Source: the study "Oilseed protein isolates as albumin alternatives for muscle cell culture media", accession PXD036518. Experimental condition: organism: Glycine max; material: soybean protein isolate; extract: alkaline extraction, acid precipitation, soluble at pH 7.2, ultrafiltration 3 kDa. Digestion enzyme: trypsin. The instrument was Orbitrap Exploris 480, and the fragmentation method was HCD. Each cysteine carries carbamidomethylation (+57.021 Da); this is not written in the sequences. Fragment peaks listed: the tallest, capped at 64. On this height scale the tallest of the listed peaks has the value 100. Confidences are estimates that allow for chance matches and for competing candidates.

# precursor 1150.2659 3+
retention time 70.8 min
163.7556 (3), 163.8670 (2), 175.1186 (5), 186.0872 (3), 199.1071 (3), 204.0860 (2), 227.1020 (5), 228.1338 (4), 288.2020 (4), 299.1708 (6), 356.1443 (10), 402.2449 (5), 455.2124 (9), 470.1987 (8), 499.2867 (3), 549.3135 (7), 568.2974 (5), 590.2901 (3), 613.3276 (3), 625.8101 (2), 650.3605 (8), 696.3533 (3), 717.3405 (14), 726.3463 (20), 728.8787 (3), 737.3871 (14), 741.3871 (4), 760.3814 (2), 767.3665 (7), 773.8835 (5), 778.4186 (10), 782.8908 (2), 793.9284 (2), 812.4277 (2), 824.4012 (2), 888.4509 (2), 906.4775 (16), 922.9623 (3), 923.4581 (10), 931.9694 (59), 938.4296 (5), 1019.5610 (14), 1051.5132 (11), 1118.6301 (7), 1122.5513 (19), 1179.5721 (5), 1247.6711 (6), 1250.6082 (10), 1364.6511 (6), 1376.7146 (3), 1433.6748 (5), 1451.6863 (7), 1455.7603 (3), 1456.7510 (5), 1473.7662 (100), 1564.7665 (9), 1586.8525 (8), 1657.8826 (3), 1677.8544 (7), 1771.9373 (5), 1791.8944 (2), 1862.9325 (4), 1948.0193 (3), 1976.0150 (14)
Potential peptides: {"TN[Ammonia-loss]DRPSIGNLAGANSLLNALPEEVIQQTFNLR": "likely, 70%"}
Neutral mass: 3447.776 Da
Fragment assignments:
m/z 1473.7662: y12
m/z 931.9694: b19^2+
m/z 726.3463: b15^2+
m/z 1122.5513: b11
m/z 906.4775: y7
m/z 717.3405: b15-H2O^2+
m/z 1976.0150: b20
m/z 1019.5610: y8
m/z 737.3871: y12^2+
m/z 1051.5132: b10
m/z 356.1443: internal PEE
m/z 778.4186: y6
m/z 923.4581: b19-NH3^2+
m/z 1250.6082: b13
m/z 1564.7665: b16
m/z 455.2124: internal PEEV
m/z 1586.8525: y13
m/z 650.3605: y5
m/z 470.1987: b4
m/z 549.3135: y4
m/z 767.3665: b7
m/z 1118.6301: y9
m/z 1677.8544: b17
m/z 1451.6863: b15
m/z 1364.6511: b14
m/z 299.1708: internal NLA
m/z 1247.6711: y10
m/z 402.2449: y3
m/z 175.1186: y1
m/z 1456.7510: y12-NH3
m/z 568.2974: internal PEEVI
m/z 938.4296: b9
m/z 773.8835: b16-H2O^2+
m/z 1771.9373: y15
m/z 1433.6748: b15-H2O
m/z 1179.5721: b12
m/z 227.1020: internal PE
m/z 1862.9325: b19
m/z 228.1338: internal NL
m/z 288.2020: y2
m/z 1455.7603: y12-H2O
m/z 590.2901: b12^2+
m/z 728.8787: y12-NH3^2+
m/z 1948.0193: a20
m/z 186.0872: internal AN
m/z 1657.8826: y14
m/z 1376.7146: y11
m/z 696.3533: internal PEEVIQ
m/z 922.9623: b19-H2O^2+
m/z 199.1071: internal PE-CO
m/z 793.9284: y13^2+
m/z 625.8101: b13^2+
m/z 782.8908: b16^2+
m/z 1791.8944: b18